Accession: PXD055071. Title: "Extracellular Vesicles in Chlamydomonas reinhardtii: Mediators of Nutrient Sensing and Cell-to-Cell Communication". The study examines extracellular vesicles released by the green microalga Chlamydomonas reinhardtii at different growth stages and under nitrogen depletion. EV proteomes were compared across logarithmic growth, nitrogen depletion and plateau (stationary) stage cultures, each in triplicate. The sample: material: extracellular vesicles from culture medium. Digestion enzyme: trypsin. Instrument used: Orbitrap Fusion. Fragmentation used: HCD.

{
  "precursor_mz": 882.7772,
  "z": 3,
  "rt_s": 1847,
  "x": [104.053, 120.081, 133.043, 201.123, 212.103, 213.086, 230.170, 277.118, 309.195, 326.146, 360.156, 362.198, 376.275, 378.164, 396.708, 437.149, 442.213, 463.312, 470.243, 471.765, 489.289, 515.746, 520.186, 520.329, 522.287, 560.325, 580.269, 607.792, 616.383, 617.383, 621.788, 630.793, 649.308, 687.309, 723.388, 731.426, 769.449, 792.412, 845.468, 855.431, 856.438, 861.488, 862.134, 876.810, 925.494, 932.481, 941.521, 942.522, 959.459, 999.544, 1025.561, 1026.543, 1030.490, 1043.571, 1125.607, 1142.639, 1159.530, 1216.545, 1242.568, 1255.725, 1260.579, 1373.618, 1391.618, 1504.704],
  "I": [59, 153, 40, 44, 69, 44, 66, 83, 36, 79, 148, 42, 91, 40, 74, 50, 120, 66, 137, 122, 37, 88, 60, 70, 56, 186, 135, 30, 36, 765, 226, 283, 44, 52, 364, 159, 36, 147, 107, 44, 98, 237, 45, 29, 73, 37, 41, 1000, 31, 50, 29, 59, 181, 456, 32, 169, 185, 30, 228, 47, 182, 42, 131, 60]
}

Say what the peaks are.
y1 (376.275); y2 (463.312); y3 (520.329); y4 (617.383); y4^2 (309.195); y5 (731.426); y6 (845.468); y7 (942.522); y7^2 (471.765); y8 (1043.571); y8^2 (522.287); y9 (1142.639); y10 (1255.725); b3 (489.289); b4 (560.325); b5 (723.388); b7 (1030.490); b8 (1159.530); b9 (1260.579); b10 (1391.618); b11 (1504.704); y7-NH3 (925.494); y8-H2O (1025.561); y8-NH3 (1026.543); y9-NH3 (1125.607); b9-H2O (1242.568); b10-H2O (1373.618); internal-VT (201.123); internal-PN (212.103); internal-FE (277.118); internal-PNN (326.146); internal-FET-H2O (360.156); internal-FET (378.164); internal-C[+57.0215]FE (437.149); imm(M) (104.053); imm(F) (120.081); imm(C(cam)) (133.043); tag ion (230.170)

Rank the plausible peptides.
[+229.1629]-GTTAYC[+57.0215]FETMLVTPNNPGSK[+229.1629] [0.90]

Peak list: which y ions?
y1, y2, y3, y4, y5, y6, y7, y8, y9 and y10.

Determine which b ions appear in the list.
b3, b4, b5, b7, b8, b9, b10 and b11.

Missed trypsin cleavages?
None present.

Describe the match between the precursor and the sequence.
The calculated m/z equals 882.7818; accordingly, the error equals -5.2 ppm.